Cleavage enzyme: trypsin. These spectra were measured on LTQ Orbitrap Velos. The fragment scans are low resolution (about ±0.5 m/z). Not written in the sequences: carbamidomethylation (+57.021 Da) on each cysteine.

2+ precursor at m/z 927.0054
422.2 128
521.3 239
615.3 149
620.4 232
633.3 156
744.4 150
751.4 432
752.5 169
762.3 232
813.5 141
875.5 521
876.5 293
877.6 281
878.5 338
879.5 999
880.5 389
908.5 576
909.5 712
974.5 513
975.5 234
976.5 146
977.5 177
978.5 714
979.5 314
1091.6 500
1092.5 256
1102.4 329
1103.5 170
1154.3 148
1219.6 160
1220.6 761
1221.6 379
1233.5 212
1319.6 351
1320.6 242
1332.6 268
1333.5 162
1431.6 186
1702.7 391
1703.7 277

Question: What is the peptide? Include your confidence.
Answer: LGFSEVELVQMVVDGVK(+4.03) (firm)

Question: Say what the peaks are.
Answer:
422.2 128 y_4+
521.3 239 y_5+
615.3 149 b_6-H2O+
620.4 232 y_6+
633.3 156 b_6+
744.4 150 b_7-H2O+
751.4 432 y_7+
752.5 169 y_7+ iso1
762.3 232 b_7+
813.5 141 ?
875.5 521 b_8+
876.5 293 b_8+ iso1
877.6 281 ?
878.5 338 ?
879.5 999 y_8+
880.5 389 y_8+ iso1
908.5 576 ?
909.5 712 ?
974.5 513 b_9+
975.5 234 b_9+ iso1
976.5 146 ?
977.5 177 ?
978.5 714 y_9+
979.5 314 y_9+ iso1
1091.6 500 y_10+
1092.5 256 y_10+ iso1
1102.4 329 b_10+
1103.5 170 b_10+ iso1
1154.3 148 ?
1219.6 160 ?
1220.6 761 y_11+
1221.6 379 y_11+ iso1
1233.5 212 b_11+
1319.6 351 y_12+
1320.6 242 y_12+ iso1
1332.6 268 b_12+
1333.5 162 b_12+ iso1
1431.6 186 b_13+
1702.7 391 b_16+
1703.7 277 b_16+ iso1

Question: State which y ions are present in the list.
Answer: y4, y5, y6, y7, y8, y9, y10, y11 and y12.

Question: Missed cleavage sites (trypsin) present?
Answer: None.

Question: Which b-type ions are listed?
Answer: b6, b7, b8, b9, b10, b11, b12, b13 and b16.

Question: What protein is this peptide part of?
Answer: Creatine kinase B-type (CKB, P12277), residues 342 to 358.